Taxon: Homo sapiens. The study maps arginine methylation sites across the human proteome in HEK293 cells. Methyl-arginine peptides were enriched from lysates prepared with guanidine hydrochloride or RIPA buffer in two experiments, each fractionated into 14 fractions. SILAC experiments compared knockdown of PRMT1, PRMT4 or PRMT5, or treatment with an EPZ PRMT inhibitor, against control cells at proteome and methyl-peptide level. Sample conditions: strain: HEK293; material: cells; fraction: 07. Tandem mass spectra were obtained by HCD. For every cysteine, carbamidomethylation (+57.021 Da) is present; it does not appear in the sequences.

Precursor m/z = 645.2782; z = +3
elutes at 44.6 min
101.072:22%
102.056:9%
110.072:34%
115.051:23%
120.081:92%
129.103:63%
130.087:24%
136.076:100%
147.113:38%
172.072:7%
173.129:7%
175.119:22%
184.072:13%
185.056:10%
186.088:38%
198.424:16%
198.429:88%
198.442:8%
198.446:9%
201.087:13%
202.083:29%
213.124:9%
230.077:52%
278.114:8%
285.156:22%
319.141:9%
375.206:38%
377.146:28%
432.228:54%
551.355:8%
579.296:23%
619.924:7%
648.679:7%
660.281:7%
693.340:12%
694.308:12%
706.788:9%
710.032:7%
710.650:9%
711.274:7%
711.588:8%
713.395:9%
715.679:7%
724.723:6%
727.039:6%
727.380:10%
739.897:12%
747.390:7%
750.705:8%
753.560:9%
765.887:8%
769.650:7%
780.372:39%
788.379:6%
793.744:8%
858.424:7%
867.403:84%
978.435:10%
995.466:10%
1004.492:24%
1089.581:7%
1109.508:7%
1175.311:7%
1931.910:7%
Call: NDFGNYNNQSSNFGPMK 0.99
Modifications: none | Chemical formula: C82H116N24O29S | Share of listed intensity explained: 58% | Order taken from the database: N1-D2, G4-Y6, P15-M16
Fragment matches: Imm-Q (101.072) | Imm-F (120.081) | y(1)-H2O (129.103) | y(1)-NH3 (130.087) | Imm-Y (136.076) | y(1) (147.113) | GN internal (172.072) | a(2) (202.083) | b(2) (230.077) | NY internal (278.114) | FGN internal (319.141) | y(3) (375.206) | b(3) (377.146) | y(4) (432.228) | y(5) (579.296) | y(6) (693.340) | b(6) (711.274) | y(7) (780.372) | y(8) (867.403) | y(9)-NH3 (978.435) | y(9) (995.466) | y(10) (1109.508)